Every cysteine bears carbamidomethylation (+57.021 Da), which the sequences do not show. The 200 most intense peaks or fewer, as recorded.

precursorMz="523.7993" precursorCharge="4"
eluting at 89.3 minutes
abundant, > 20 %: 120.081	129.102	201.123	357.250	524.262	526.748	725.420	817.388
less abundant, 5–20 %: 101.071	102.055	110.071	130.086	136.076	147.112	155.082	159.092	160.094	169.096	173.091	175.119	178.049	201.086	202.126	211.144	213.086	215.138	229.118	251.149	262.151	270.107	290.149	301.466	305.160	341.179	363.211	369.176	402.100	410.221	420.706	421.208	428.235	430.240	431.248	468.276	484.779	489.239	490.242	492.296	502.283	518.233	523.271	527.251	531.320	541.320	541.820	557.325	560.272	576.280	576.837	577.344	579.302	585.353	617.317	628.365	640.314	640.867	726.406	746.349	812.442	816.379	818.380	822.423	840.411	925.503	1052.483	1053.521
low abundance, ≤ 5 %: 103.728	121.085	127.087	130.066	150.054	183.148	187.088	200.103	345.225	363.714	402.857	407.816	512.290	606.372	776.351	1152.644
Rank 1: KVNEIRDILAQSPAAEPLK, 99%
Monoisotopic mass: 2091.1688 Da
Precursor error: -0.3 ppm
Intensity explained: 24%
Cleavages seen: 10 of 18
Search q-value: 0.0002
Measured neutral mass: 2091.168 Da
Residues whose order the peaks leave open: K1-D7, A15-E16, P17-L18
Peak annotations:
- y1, 147.112
- y3, 357.250
- y5, 557.325
- y6, 628.365
- y7, 725.420
- y7++, 363.211
- y8, 812.442
- b7++, 428.235
- b8++, 484.779
- b9++, 541.320
- b10++, 576.837
- b11++, 640.867
- y1-H2O, 129.102
- y1-NH3, 130.086
- y4-H2O, 468.276
- b2-NH3, 211.144
- int. PAAE, 369.176
- imm(Q), 101.071
- imm(E), 102.055
- y7++ isotope, 363.714
- b9++ isotope, 541.820
- b10++ isotope, 577.344

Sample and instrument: Sample source (organism): Sus scrofa domesticus. Protein cleavage by trypsin. Setup: Q Exactive HF, HCD.